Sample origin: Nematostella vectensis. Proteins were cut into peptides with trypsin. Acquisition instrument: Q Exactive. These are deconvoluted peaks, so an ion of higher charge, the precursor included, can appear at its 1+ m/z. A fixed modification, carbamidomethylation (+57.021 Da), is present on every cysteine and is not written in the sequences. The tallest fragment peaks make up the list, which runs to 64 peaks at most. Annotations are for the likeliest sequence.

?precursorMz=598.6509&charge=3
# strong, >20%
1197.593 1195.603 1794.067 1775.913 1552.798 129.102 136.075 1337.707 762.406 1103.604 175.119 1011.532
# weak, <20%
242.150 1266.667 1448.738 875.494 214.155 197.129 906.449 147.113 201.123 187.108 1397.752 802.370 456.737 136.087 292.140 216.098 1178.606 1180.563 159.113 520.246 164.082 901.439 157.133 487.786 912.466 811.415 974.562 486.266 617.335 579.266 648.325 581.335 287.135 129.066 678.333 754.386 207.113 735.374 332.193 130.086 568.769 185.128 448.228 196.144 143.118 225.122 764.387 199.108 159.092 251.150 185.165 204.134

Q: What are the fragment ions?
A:
175.119	y1
762.406	y6
875.494	y7
974.562	y8
487.786	y8^2
1103.604	y9
1266.667	y10
1337.707	y11
1552.798	y13
242.150	b2
1448.738	y12-NH3
225.122	b2-NH3
802.370	b7-H2O
901.439	b8-H2O
214.155	a2
287.135	internal SQA
136.075	immonium Y

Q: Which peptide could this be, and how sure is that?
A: QISQAYEVLSDEKKR (99%)

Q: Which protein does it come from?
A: DnaJ homolog subfamily A member 1 (NEMVEDRAFT_v1g241689, A7RZ26), residues 47 to 61.

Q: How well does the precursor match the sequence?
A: With a calculated m/z of 598.6513, the error comes to -0.6 ppm.

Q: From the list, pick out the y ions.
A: y1, y6, y7, y8, y9, y10, y11 and y13.

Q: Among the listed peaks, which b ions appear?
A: b2.